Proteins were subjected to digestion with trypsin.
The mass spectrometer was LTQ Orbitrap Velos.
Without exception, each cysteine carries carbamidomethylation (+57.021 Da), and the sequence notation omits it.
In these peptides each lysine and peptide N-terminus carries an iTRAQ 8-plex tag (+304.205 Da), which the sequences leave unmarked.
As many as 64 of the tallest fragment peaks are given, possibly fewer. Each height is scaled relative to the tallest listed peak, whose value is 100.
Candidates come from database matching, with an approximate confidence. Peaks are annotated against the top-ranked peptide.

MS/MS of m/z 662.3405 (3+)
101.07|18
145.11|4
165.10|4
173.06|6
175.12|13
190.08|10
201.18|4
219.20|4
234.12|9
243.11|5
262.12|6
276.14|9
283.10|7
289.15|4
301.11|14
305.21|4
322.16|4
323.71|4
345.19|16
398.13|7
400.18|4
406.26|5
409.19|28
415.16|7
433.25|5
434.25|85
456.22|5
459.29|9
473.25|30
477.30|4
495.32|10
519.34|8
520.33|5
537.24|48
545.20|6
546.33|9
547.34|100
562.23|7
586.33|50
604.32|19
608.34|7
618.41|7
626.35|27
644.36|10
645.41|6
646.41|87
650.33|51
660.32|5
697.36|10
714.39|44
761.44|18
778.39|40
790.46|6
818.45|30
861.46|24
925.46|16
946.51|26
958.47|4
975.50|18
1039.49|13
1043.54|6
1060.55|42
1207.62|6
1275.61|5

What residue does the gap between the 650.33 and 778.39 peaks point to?
The gap is 128.06, which matches glutamine (Q), residue mass 128.06.

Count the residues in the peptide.
14 residues long.

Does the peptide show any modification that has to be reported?
Yes, it has deamidation on N4 and oxidation on M13.

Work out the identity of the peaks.
y1 +R (175.12); y2 +M[+15.9949] (322.16); y3 +S (409.19); y4 +Q (537.24); y5 +I (650.33); y6 +Q (778.39); y7 +F (925.46); y8 +N (1039.49); b1 +E (434.25); b2 +I (547.34); b3 +V (646.41); b4 +N[+0.9840] (761.44); b5 +G (818.45); b6 +Q (946.51); b7 +N (1060.55); b8 +F (1207.62); y3-CH4SO (345.19); y4-CH4SO (473.25); y5-CH4SO (586.33); y6-CH4SO (714.39); y7-CH4SO (861.46); y8-CH4SO (975.50); y11-CH4SO (1275.61); b7-NH3 (1043.54); a1 (406.26); a2 (519.34); a3 (618.41); a5 (790.46); N[+0.9840]G internal (173.06); NF-CO internal (234.12); QN internal (243.11); NF internal (262.12); FQ internal (276.14); N[+0.9840]GQ internal (301.11); VN[+0.9840]GQ internal (400.18); N[+0.9840]GQN internal (415.16); imm Q (101.07); tag ion (305.21)

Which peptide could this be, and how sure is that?
* EIVN[+0.9840]GQNFQIQSM[+15.9949]R (0.99)

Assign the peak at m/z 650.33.
mz=650.33; ion=y5; description=the last 5 residues (IQSMR), charge 1+

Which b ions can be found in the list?
b1, b2, b3, b4, b5, b6, b7 and b8.